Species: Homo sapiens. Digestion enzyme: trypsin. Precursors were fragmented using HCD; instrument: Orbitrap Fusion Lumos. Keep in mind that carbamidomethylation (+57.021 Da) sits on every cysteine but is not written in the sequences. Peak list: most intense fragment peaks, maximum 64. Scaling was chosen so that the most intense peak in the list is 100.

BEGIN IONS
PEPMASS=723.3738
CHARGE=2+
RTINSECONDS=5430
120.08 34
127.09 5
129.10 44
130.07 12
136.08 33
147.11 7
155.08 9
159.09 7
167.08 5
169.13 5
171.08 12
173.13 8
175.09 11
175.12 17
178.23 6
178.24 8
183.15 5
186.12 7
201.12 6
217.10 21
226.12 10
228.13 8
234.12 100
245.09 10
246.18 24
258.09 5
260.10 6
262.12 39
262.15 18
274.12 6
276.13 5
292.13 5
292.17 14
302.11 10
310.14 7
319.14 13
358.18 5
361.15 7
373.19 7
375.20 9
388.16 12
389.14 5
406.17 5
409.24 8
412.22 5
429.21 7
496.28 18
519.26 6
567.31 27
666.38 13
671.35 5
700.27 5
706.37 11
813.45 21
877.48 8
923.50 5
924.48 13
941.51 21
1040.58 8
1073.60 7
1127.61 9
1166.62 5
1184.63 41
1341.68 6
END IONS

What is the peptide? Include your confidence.
NFGSVQFVASYKV
Reliability: almost certain
Alternative assignments: none in contention

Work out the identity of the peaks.
234.12 = a2; 1184.63 = y11; 262.12 = b2; 120.08 = imm(F); 136.08 = imm(Y); 567.31 = y5; 246.18 = y2; 941.51 = y8; 813.45 = y7; 496.28 = y4; 292.17 = int YK; 666.38 = y6; 319.14 = b3; 924.48 = y8-NH3; 388.16 = b4-H2O; 245.09 = b2-NH3; 302.11 = b3-NH3; 375.20 = int VQF; 1127.61 = y10; 409.24 = y3; 1040.58 = y9; 228.13 = int VQ; 274.12 = int FGS-H2O; 406.17 = b4; 276.13 = int QF; 923.50 = y8-H2O; 1166.62 = y11-H2O; 292.13 = int FGS; 389.14 = b4-NH3

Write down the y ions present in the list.
y2, y3, y4, y5, y6, y7, y8, y9, y10 and y11.